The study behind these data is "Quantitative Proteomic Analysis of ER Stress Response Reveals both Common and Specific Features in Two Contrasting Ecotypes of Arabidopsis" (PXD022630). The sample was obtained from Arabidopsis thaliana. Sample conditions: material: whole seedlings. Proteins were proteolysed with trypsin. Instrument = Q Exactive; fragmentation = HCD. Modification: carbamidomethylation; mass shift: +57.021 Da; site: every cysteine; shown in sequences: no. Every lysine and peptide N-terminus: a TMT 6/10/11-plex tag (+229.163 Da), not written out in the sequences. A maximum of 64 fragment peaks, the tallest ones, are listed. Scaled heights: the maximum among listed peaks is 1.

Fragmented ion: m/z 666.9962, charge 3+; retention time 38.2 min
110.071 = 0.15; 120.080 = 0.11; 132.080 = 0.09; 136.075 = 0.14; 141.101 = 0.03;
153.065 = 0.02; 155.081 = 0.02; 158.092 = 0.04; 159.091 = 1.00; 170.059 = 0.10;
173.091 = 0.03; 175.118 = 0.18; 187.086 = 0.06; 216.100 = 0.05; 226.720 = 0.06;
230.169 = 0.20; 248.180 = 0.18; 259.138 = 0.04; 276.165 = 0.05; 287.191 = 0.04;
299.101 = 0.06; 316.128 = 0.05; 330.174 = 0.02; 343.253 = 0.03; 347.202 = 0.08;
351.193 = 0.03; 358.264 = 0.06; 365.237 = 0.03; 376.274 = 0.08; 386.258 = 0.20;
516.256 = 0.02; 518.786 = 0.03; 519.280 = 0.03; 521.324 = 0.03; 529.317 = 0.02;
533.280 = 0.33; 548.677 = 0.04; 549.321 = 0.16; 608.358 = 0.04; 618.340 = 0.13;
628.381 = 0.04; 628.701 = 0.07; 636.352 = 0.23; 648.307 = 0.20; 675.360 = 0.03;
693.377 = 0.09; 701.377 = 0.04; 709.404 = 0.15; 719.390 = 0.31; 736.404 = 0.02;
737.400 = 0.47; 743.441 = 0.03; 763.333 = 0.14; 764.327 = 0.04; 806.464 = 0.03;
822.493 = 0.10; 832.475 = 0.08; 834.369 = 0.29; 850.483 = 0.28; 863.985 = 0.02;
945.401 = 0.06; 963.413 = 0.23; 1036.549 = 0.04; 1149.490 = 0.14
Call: GVYSTLWEADDWATR
Probability: 0.99
Chemical formula: C88[13C]4H132N21[15N]O28; Theoretical neutral mass: 1997.9686 Da; Mass error: -0.9 ppm; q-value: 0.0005; Measured neutral mass: 1997.967 Da; Residues whose order the peaks leave open: none
Peak annotations: 175.118 -> y1, 276.165 -> y2, 347.202 -> y3, 533.280 -> y4, 648.307 -> y5, 763.333 -> y6, 834.369 -> y7, 963.413 -> y8, 1149.490 -> y9, 287.191 -> b1, 386.258 -> b2, 549.321 -> b3, 636.352 -> b4, 737.400 -> b5, 850.483 -> b6, 158.092 -> y1-NH3, 259.138 -> y2-NH3, 330.174 -> y3-NH3, 516.256 -> y4-NH3, 945.401 -> y8-H2O, 618.340 -> b4-H2O, 719.390 -> b5-H2O, 832.475 -> b6-H2O, 358.264 -> a2, 521.324 -> a3, 608.358 -> a4, 709.404 -> a5, 822.493 -> a6, 155.081 -> internal-AT-H2O, 173.091 -> internal-AT, 316.128 -> internal-WE, 136.075 -> Y immonium, 159.091 -> W immonium, 230.169 -> intact tag, 764.327 -> y6 iso1